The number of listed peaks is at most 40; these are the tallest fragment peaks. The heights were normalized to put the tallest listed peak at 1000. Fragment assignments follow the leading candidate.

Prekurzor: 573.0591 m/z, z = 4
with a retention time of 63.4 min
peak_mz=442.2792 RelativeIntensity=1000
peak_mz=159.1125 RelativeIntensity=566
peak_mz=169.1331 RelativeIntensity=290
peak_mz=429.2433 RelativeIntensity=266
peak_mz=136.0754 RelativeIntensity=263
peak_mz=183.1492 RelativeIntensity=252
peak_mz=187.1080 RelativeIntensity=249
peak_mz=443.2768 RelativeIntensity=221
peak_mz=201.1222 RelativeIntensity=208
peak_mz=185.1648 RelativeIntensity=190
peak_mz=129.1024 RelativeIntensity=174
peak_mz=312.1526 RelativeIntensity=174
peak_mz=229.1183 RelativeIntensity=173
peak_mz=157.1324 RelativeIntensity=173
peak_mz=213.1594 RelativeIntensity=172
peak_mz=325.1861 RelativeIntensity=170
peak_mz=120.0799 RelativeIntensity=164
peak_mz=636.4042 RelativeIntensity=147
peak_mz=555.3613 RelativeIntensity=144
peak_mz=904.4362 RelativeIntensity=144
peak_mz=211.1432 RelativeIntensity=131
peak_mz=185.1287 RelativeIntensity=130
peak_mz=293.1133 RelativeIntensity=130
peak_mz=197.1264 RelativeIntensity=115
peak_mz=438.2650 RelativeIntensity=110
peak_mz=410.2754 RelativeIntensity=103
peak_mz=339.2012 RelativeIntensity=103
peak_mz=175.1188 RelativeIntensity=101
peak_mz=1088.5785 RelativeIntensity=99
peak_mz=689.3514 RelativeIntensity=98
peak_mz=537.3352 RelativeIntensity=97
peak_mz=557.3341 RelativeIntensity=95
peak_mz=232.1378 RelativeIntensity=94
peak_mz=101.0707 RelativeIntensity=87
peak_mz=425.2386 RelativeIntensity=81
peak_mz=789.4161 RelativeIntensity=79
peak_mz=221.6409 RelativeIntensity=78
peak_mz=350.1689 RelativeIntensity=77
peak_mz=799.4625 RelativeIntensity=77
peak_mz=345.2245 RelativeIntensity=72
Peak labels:
101.0707 imm. Q
136.0754 imm. Y
157.1324 internal IA-CO
159.1125 a2
175.1188 y1
183.1492 internal PL-CO
185.1287 internal IA
187.1080 b2
201.1222 internal ID-CO
211.1432 internal PL
221.6409 y4^2
229.1183 internal ID
232.1378 y2
293.1133 internal YE
339.2012 internal PLQ
345.2245 y3
350.1689 b3
442.2792 y4
555.3613 y5
689.3514 b6
789.4161 y7
1088.5785 b10
Hits:
- SVYEPLQTGLIAIDSM(+15.99)IPIGR	very high
Elemental formula: C102H169N25O32S
Precursor mass error: -0.6 ppm
Explained intensity: 61%
Backbone bonds with an ion: 10 of 20
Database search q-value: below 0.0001
Source protein: ATP synthase subunit alpha, chloroplastic (atpA, P56757)
Protein positions: 142-162
Organism: Arabidopsis thaliana
Precursor neutral mass: 2288.207 Da

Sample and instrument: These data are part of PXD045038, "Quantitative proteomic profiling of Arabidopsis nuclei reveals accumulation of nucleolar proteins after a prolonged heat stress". Species of origin: Arabidopsis thaliana. Sample conditions: strain: Col-0; material: seedling nuclei; time: 15-day-old seedlings; medium: MS medium with 1% sucrose; extract: nuclear protein extract. enzyme=trypsin. Instrument used: Q Exactive Plus.